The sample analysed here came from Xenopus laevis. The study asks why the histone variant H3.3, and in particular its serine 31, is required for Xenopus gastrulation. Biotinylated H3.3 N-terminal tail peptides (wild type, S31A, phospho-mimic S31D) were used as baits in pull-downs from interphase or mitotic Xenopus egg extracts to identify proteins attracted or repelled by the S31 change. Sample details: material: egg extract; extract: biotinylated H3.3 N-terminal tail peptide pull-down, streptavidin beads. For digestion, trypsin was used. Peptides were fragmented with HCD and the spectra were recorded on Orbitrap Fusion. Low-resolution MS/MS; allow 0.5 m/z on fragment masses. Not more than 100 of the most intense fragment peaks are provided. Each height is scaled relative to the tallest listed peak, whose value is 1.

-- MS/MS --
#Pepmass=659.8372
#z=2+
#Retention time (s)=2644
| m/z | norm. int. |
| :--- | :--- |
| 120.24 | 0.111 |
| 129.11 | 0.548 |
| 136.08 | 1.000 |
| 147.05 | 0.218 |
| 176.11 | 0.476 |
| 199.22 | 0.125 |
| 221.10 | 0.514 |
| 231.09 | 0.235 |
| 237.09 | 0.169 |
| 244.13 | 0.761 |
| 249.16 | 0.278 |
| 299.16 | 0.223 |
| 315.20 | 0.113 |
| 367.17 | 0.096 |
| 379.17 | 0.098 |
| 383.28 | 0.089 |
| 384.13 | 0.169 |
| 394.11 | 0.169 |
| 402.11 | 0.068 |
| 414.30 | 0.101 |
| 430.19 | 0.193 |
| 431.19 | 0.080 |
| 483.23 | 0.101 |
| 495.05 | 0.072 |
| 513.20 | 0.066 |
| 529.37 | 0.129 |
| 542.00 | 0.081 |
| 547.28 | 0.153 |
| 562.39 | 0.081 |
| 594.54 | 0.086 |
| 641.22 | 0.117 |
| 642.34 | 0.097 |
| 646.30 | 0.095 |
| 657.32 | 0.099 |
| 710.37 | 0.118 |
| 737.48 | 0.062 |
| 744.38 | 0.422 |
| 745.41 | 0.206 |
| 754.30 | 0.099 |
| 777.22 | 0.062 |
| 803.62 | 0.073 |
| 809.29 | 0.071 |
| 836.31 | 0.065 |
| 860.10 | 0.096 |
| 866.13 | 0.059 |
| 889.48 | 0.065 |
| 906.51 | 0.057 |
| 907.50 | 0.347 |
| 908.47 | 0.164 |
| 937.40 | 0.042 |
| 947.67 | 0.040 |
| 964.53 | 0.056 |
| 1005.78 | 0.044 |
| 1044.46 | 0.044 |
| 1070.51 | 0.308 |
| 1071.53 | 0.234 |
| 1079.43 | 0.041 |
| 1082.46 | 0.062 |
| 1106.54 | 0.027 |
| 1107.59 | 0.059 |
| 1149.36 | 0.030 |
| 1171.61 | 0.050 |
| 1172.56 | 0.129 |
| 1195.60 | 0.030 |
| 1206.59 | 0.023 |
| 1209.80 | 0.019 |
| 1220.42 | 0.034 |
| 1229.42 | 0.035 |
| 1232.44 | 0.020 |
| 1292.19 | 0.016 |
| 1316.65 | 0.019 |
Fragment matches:
ion	m/z
y(1) +K	147.05
y(2) +P	244.13
y(4) +SV	430.19
y(5) +V	529.37
y(6) +Q	657.32
y(7) +S	744.38
y(8) +Y	907.50
y(9) +Y	1070.51
y(10) +T	1171.61
b(2) +FT	249.16
b(10)	1172.56
y(1)-H2O	129.11
b(2)-H2O	231.09
b(3)-H2O	394.11
a(2)	221.10
a(3)	384.13
a(4)	547.28
imm. Y	136.08
y(7) isotope	745.41
y(8) isotope	908.47
y(9) isotope	1071.53
Sequence: FTYYSQVSVPK, almost certain, 99%
Chemical formula: C63H91N13O18 | Monoisotopic mass: 1317.6605 Da | Mass error: -0.5 ppm | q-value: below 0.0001 | Source protein: Leukotriene A-4 hydrolase (lta4h.L, Q6IP81) | Organism: Xenopus laevis | Observed mass: 1317.660 Da